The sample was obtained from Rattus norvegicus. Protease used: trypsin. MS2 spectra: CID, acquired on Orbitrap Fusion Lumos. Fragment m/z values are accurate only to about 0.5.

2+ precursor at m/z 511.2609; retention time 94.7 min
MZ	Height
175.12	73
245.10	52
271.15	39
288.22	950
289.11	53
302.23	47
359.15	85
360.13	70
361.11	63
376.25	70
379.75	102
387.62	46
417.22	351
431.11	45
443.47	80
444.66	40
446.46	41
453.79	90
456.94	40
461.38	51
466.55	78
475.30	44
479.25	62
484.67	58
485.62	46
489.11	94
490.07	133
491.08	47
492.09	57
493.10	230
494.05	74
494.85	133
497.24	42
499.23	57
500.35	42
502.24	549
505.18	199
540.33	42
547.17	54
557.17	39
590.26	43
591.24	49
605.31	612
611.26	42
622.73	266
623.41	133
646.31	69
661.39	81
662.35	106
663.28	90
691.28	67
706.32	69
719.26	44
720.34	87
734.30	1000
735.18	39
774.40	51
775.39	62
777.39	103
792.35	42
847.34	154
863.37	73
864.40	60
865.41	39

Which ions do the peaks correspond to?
{"y1": 175.12, "y2": 288.22, "y5": 605.31, "y6": 662.35, "b2": 289.11, "b4": 417.22, "b7": 734.30, "b8": 847.34, "a7": 706.32, "p-H2O++": 502.24, "b7 iso1": 735.18}

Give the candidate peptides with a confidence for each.
[+42.0106]-M[+15.9949]VAGM[+15.9949]LGLR
Match confidence: fairly confident, 85%
Also possible: nothing close